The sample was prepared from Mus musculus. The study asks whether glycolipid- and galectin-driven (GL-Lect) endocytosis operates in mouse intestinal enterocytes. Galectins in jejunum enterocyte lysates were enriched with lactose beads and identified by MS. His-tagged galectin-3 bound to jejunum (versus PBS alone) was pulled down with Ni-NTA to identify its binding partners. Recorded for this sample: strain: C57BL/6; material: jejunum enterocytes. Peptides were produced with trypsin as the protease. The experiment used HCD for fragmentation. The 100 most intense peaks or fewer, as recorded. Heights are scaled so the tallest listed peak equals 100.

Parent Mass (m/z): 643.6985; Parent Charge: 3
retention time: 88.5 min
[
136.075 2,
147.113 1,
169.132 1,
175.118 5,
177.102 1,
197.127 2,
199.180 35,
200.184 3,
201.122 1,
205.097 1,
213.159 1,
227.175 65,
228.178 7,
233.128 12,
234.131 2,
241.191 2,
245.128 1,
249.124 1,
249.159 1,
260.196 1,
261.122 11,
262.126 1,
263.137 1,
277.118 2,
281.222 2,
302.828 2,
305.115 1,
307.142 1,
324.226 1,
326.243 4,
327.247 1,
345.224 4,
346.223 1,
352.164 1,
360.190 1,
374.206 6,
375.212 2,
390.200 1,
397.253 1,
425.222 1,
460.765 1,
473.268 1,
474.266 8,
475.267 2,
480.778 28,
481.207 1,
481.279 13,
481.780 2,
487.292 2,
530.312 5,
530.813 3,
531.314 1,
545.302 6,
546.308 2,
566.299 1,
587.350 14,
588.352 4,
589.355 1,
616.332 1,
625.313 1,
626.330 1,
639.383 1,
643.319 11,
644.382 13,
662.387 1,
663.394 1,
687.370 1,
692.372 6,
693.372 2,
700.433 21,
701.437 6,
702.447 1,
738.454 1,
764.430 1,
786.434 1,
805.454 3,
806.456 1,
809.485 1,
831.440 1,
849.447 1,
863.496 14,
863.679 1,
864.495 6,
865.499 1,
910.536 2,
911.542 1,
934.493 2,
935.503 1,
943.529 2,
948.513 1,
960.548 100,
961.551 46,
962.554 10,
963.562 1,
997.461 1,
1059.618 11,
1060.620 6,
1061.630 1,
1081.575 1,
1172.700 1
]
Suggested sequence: no confident match
Neutral mass: 1928.074 Da